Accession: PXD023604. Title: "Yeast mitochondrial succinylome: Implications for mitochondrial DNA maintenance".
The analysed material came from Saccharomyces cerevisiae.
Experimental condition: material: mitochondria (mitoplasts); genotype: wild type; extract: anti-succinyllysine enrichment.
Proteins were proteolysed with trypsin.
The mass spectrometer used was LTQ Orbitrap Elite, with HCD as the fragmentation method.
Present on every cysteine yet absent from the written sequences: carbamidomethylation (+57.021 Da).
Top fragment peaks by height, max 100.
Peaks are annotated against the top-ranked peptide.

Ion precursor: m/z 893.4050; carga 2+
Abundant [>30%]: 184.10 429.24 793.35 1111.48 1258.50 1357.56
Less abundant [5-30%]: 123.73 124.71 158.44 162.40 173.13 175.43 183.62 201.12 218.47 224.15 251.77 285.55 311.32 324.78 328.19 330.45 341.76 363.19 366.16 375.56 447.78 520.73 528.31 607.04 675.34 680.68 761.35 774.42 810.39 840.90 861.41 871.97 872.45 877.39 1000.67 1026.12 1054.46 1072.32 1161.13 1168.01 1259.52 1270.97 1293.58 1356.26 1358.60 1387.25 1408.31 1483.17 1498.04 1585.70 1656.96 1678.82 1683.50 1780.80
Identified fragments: 173.13 [a2] | 201.12 [b2] | 328.19 [int. VK[Succinyl]] | 363.19 [y3] | 429.24 [b3] | 528.31 [b4] | 675.34 [b5] | 761.35 [y12-CH4SO^2+] | 793.35 [y12^2+] | 810.39 [y6] | 861.41 [precursor-CH4SO^2+] | 1054.46 [y8] | 1111.48 [y9] | 1258.50 [y10] | 1293.58 [y11-CH4SO] | 1357.56 [y11] | 1585.70 [y12]
Sequences that fit:
  TVK[Succinyl]VM[Oxidation]GDEFNWSEK (90%)
Modifications: succinylation on K3 and oxidation on M5 | Intensity explained: 50% | Bonds covered: 7 of 13 | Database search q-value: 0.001 | Source protein: Glycerol-3-phosphate dehydrogenase, mitochondrial (GUT2, P32191) | Organism: Saccharomyces cerevisiae | Order taken from the database: T1-V2, D7-E8, F9-W11, S12-K14